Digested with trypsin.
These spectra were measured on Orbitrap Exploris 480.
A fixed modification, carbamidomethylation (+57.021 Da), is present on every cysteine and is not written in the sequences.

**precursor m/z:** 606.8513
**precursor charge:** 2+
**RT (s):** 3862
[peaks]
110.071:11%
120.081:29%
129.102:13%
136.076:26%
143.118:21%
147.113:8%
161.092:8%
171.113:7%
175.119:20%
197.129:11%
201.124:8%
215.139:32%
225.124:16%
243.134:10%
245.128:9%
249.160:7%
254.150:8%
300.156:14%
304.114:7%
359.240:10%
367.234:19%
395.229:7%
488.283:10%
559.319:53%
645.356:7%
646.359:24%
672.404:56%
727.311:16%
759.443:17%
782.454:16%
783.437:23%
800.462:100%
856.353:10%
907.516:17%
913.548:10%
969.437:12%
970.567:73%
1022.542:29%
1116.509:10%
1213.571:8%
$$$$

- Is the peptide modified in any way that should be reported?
  No, nothing to report.

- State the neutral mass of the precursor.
  1211.688 Da = 2 × (m/z − 1.00728).

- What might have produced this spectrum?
  ELGIQIAEAIR (99%)

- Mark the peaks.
  175.119 y1 | 359.240 y3 | 488.283 y4 | 559.319 y5 | 672.404 y6 | 800.462 y7 | 913.548 y8 | 970.567 y9 | 243.134 b2 | 300.156 b3 | 782.454 y7-H2O | 783.437 y7-NH3 | 225.124 b2-H2O | 395.229 b4-H2O | 215.139 a2 | 143.118 internal LG-CO | 171.113 internal LG